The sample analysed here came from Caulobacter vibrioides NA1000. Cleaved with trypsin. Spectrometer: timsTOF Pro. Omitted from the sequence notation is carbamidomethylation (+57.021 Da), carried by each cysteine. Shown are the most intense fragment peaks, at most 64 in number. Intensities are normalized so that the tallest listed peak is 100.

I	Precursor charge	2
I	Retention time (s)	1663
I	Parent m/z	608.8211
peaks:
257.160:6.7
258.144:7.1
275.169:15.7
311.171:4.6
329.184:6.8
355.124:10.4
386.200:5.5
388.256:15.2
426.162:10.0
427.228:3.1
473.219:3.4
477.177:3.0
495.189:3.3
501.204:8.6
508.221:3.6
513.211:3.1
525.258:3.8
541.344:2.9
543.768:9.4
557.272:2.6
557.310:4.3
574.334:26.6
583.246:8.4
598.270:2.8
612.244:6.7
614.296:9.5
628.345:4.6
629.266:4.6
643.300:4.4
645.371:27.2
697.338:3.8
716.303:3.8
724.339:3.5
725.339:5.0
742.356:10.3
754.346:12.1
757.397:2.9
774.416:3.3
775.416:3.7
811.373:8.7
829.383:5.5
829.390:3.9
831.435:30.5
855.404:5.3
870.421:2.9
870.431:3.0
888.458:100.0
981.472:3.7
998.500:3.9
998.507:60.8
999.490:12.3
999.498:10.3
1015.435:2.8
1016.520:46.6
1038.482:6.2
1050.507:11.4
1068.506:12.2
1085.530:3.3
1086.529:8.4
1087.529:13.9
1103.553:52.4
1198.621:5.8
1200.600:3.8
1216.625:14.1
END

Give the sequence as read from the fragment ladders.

Given a precursor m/z of 608.8211 and a charge of 2+, the neutral mass equals 1215.628 Da.

Stepping through the y ions from the C-terminus, beginning from water plus a proton (19.018):
y2 275.169: +256.151 = possibly K + Q
y3 388.256: +113.087 = L/I
y4 574.334: +186.078 = W
y5 645.371: +71.037 = A
y6 774.416: +129.045 = E
y7 831.435: +57.019 = G
y8 888.458: +57.023 = G
y9 1016.520: +128.062 = Q
y10 1103.553: +87.033 = S
Between the last y ion and the whole peptide (MH+): 113.08 = L/I

b series | from N-terminus | start H+ (1.007):
b? 329.184: +328.177 = residues left unassigned
b? 386.200: +57.016 = G
b? 643.300: +257.100 = possibly A + W, or C(+57.02) + P, or E + Q
b? 829.383: +186.083 = W
The whole peptide (MH+ - H2O) lies 369.24 above the last b ion, matching residues left unassigned

Combined: LSQGGEAWL[256.151 Da]. These steps give only the mass of each gap. L stands for leucine or isoleucine, which have the same mass.

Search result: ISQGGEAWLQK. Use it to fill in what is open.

QK weighs 256.154, for the gap of 256.151.
The whole peptide comes to 1215.625 Da, against 1215.628 measured.

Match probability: 0.99
What each peak is:
m/z 275.169: y2
m/z 388.256: y3
m/z 574.334: y4
m/z 645.371: y5
m/z 774.416: y6
m/z 831.435: y7
m/z 888.458: y8
m/z 1016.520: y9
m/z 1103.553: y10
m/z 329.184: b3
m/z 386.200: b4
m/z 643.300: b7
m/z 829.383: b8
m/z 257.160: y2-H2O
m/z 258.144: y2-NH3
m/z 557.310: y4-NH3
m/z 628.345: y5-NH3
m/z 757.397: y6-NH3
m/z 998.507: y9-H2O
m/z 999.490: y9-NH3
m/z 1085.530: y10-H2O
m/z 1086.529: y10-NH3
m/z 543.768: y10-NH3++
m/z 311.171: b3-H2O
m/z 811.373: b8-H2O
m/z 1216.625: precursor